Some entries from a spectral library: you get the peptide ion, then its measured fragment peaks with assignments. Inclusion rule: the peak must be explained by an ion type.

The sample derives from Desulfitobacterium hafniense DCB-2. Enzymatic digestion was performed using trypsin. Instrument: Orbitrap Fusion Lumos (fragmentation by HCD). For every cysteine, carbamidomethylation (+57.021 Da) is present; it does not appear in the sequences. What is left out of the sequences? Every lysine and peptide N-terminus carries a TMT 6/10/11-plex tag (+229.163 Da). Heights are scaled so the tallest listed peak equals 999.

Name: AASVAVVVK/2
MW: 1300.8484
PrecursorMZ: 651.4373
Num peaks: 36
171.114 33 int. VA
187.109 19 int. SV
230.172 817 intact tag
240.137 56 int. ASV-H2O
258.147 67 int. ASV
270.184 55 int. VAV
273.215 228 a1
301.210 391 b1
329.185 75 int. ASVA
344.253 135 a2
357.217 43 int. SVAV
369.253 16 int. VAVV
372.248 315 b2
376.280 471 y1
431.286 124 a3
441.271 81 b3-H2O
459.281 628 b3
475.349 418 y2
530.356 203 a4
540.340 112 b4-H2O
558.351 508 b4
574.419 344 y3
601.394 67 a5
611.378 15 b5-H2O
629.389 999 b5
642.434 20 parent-H2O^2
673.488 187 y4
700.463 84 a6
728.458 670 b6
744.526 257 y5
799.532 29 a7
827.528 361 b7
843.595 69 y6
926.597 100 b8
930.628 104 y7
1001.666 92 y8
Certainty: 0.99

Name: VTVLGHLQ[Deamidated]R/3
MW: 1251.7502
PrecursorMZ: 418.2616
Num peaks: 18
110.072 865 imm H
158.094 116 y1-NH3
175.121 453 y1
230.172 541 intact tag
277.659 215 y4^2
301.246 172 a1
304.165 135 y2
308.175 262 int. LGH
329.242 446 b1
412.280 266 b2-H2O
430.291 999 b2
501.365 154 a3
529.360 483 b3
554.310 146 y4
611.332 406 y5
642.445 129 b4
699.466 83 b5
724.415 162 y6
Certainty: 0.99

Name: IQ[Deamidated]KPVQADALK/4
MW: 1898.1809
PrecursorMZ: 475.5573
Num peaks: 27
101.072 63 imm Q
159.078 43 int. AD-CO
169.135 72 int. PV-CO
187.073 45 int. AD
197.130 37 int. PV
230.172 400 intact tag
315.133 22 int. QAD
315.262 45 a1
325.190 34 int. PVQ
343.258 76 b1
359.253 22 y1-NH3
376.280 999 y1
406.281 25 b3-H2O^2
415.285 914 b3^2
463.812 80 b4^2
472.302 108 b2
489.365 429 y2
513.347 577 b5^2
560.402 242 y3
577.377 300 b6^2
612.895 45 b7^2
661.896 83 b8-NH3^2
670.410 473 b8^2
675.432 134 y4
705.929 32 b9^2
706.430 40 b9^2+i
746.468 99 y5
Certainty: 0.99

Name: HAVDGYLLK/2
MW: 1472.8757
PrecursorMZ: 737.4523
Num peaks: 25
110.072 149 imm H
136.077 47 imm Y
230.172 999 intact tag
339.237 194 a1
367.232 461 b1
376.279 495 y1
410.275 34 a2
438.270 389 b2
489.364 221 y2
537.339 129 b3
602.449 144 y3
652.367 398 b4
709.389 79 b5
728.445 42 parent-H2O^2
765.511 47 y4
822.534 428 y5
844.458 156 a6
872.452 230 b6
937.561 178 y6
957.544 68 a7
985.536 168 b7
1036.630 208 y7
1070.633 29 a8
1098.621 126 b8
1107.667 285 y8
Certainty: 0.99

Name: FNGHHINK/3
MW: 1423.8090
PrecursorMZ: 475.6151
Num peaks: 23
110.072 999 imm H
223.157 202 int. HI-CO
230.172 693 intact tag
251.153 67 int. HI
343.188 23 b4^2
349.247 44 a1
370.738 78 y4^2
376.280 593 y1
377.243 94 b1
402.713 28 b5-H2O^2
411.719 65 b5^2
463.292 33 a2
473.297 95 y2-NH3
490.324 676 y2
491.287 201 b2
520.314 95 a3
548.309 418 b3
603.409 477 y3
657.374 552 a4
668.343 18 b4-NH3
685.369 612 b4
740.469 69 y4
822.429 31 b5
Certainty: 0.99